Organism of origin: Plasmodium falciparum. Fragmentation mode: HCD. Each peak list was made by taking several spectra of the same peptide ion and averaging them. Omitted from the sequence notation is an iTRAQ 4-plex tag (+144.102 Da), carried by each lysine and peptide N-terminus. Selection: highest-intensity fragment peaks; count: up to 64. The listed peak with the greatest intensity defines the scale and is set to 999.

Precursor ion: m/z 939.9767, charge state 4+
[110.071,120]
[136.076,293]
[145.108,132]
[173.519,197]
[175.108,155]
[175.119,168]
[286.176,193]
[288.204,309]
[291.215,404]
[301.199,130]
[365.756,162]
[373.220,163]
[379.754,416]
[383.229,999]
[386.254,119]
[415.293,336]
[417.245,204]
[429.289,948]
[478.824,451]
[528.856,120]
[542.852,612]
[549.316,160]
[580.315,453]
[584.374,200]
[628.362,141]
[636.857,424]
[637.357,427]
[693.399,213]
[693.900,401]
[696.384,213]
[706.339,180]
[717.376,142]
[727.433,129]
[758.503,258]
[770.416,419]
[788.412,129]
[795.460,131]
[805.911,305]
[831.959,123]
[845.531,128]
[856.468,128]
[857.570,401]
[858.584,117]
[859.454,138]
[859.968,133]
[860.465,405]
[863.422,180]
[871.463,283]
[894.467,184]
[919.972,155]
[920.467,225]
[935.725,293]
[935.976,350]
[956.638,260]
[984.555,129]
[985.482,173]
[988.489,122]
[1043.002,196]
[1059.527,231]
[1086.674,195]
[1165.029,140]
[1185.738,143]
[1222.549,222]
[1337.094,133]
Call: LDKLVVQTQDDEDMLDNFEEKLSSDEIR
Conf.: high, 99%
Mods: only the fixed ones | Intensity explained: 47% | Residues the ladder does not order: L1-D2, K3-L4, D11-E12, N17-L22, S23-D25
Annotated peaks: cleaved tag (145.11), y1 (175.12), y2 (288.20), b2 (373.22), b4++ (379.75), y3 (417.25), b5++ (429.29), b6++ (478.82), b7++ (542.85), b8-H2O++ (584.37), y6 (706.34), b4 (758.50), y12++ (805.91), b5 (857.57), b5 13C (858.58), y13++ (863.42), b13++ (894.47), y14++ (919.97), y14++ 13C (920.47), precursor-NH3++++ (935.73), precursor-NH3++++ 13C (935.98), b6 (956.64), y15++ (985.48), y16++ (1043.00), y18++ (1165.03), b8 (1185.74), y19++ (1222.55), y21++ (1337.09)